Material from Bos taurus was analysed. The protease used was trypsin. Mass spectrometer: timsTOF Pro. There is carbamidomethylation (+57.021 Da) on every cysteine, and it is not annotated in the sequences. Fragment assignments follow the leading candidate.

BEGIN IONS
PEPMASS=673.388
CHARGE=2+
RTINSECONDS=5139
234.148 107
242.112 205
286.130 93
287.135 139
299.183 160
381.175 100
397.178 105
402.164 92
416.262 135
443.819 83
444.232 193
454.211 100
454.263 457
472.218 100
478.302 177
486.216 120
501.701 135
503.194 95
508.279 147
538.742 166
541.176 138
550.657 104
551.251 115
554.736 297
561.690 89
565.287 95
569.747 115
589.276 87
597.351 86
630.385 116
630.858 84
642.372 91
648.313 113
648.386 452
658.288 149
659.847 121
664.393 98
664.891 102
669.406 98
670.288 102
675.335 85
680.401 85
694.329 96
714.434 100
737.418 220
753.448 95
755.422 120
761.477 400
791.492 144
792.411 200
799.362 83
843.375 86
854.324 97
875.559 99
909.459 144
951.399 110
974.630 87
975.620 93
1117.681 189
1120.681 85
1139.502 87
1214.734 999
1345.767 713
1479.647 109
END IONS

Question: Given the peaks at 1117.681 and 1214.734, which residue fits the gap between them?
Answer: Taking the difference yields 97.053, in agreement with proline (P), residue mass 97.053.

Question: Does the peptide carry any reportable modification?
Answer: Negative.

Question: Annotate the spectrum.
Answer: 234.148 is y2+ +SK, 648.386 is y6+, 761.477 is y7+ +L, 1117.681 is y11+, 1214.734 is y12+ +P, 472.218 is b5+, 630.385 is y6-H2O+, 454.211 is b5-H2O+, 664.393 is precursor-H2O++, 664.891 is precursor-NH3++, 1345.767 is precursor+, 242.112 is internal PGS, 454.263 is internal PGSVL

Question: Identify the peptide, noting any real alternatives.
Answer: MPGSVLLTSLLSK
Est. probability: 0.99

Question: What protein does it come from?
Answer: NLR family pyrin domain containing 8 (NLRP8, E1BL33), residues 312 to 324.

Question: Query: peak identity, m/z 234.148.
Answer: The peak at m/z 234.148 comes from y2+, that is, the last 2 residues (SK), charge 1+.

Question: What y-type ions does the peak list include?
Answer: y2, y6, y7, y11 and y12.